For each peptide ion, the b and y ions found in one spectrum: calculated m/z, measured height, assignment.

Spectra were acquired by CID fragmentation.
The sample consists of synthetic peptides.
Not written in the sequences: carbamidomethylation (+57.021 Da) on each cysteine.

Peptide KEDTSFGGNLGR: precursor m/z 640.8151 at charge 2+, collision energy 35
908.458; 1000 y9
1023.485; 972 y10
573.310; 926 y6
1152.528; 887 y11
720.379; 797 y7
807.411; 770 y8
373.172; 342 b3
516.289; 229 y5
708.320; 147 b6
258.145; 107 b2
561.251; 93 b5
345.224; 86 y3
1049.490; 81 b10
525.249; 76 b10++
232.140; 68 y2
459.267; 65 y4
474.219; 61 b4
765.341; 53 b7
1106.511; 46 b11
936.406; 38 b9
822.363; 26 b8
454.733; 7 y9++
512.246; 6 y10++
354.664; 6 b6++
383.174; 5 b7++
468.707; 4 b9++
404.209; 2 y8++
287.159; 2 y6++

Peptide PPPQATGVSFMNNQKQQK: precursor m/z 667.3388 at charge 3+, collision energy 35
903.452; 1000 y16++
790.896; 220 y14++
951.978; 185 y17++
649.330; 114 b7
887.469; 99 y7
659.383; 92 y5
854.925; 84 y15++
755.378; 79 y13++
748.399; 61 b8
863.422; 58 b16++
982.499; 58 b10
509.759; 57 y8++
835.431; 54 b9
531.325; 43 y4
592.309; 42 b6
626.809; 41 y10++
773.426; 41 y6
491.261; 41 b5
1018.510; 38 y8
583.293; 34 y9++
444.238; 26 y7++
403.230; 25 y3
387.217; 23 y6++
420.224; 21 b4
1113.540; 20 b11
1252.610; 17 y10
704.854; 15 y12++
275.171; 15 y2
1165.578; 15 y9
799.393; 15 b15++
195.113; 12 b2
1227.583; 12 b12
676.343; 12 y11++
1469.684; 7 b14
292.166; 7 b3
330.195; 7 y5++
1341.626; 6 b13
1408.700; 5 y12
1597.779; 5 b15
1509.748; 3 y13
266.166; 2 y4++
1580.785; 2 y14
202.119; 1 y3++
1351.679; 1 y11
1725.838; 1 b16

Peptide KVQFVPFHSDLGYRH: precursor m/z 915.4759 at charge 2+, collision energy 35
1228.586; 1000 y10
847.406; 498 y7
602.366; 215 b5
645.347; 197 y5
1185.605; 183 b10
837.941; 150 b14++
851.428; 98 y14++
1327.654; 76 y11
984.465; 65 y8
1474.723; 52 y12
983.546; 45 b8
614.797; 30 y10++
801.894; 30 y13++
1131.533; 25 y9
760.374; 23 y6
503.298; 22 b4
1298.689; 20 b11
532.263; 19 y4
1070.578; 14 b9
356.229; 14 b3
1518.774; 11 b13
475.241; 11 y3
312.178; 9 y2
1602.781; 7 y13
1355.711; 7 b12
664.331; 7 y11++
699.419; 7 b6
737.865; 7 y12++
1674.875; 6 b14
566.270; 6 y9++
492.736; 3 y8++
759.891; 3 b13++
1701.850; 2 y14
424.206; 1 y7++
649.848; 1 b11++
593.306; 1 b10++
678.359; 1 b12++

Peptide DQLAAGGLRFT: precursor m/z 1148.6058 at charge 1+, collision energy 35
1033.579; 1000 y10
882.479; 94 b9
1029.548; 62 b10
905.520; 21 y9
792.436; 13 y8
650.362; 13 y6
721.399; 12 y7
726.378; 11 b8
613.294; 9 b7
593.341; 8 y5
499.251; 3 b5
357.177; 3 b3
423.235; 3 y3
428.214; 3 b4
536.319; 2 y4
556.273; 2 b6

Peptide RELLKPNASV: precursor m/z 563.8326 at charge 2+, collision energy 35
640.414; 1000 b5
512.319; 576 b4
487.251; 560 y5
505.293; 204 b9++
461.777; 161 b8++
399.235; 90 b3
615.346; 86 y6
426.259; 47 b7++
286.151; 42 b2
851.510; 32 b7
728.430; 29 y7
970.557; 24 y9
737.467; 24 b6
922.547; 22 b8
841.514; 20 y8
369.237; 16 b6++
205.118; 15 y2
390.198; 11 y4
421.261; 5 y8++
320.711; 5 b5++
276.155; 5 y3
308.177; 4 y6++
1009.579; 3 b9

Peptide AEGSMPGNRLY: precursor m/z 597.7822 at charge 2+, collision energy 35
719.383; 1000 y6
507.245; 187 b10++
476.181; 173 b5
850.424; 79 y7
994.477; 73 y9
258.108; 64 b3
360.195; 44 y6++
450.703; 39 b9++
451.266; 39 y3
900.399; 37 b9
622.331; 30 y5
201.087; 29 b2
1013.483; 24 b10
345.140; 24 b4
295.165; 21 y2
425.716; 18 y7++
937.456; 17 y8
469.232; 13 y8++
565.309; 12 y4
182.081; 9 y1
562.264; 9 y10++
573.234; 7 b6
744.298; 5 b8
630.255; 3 b7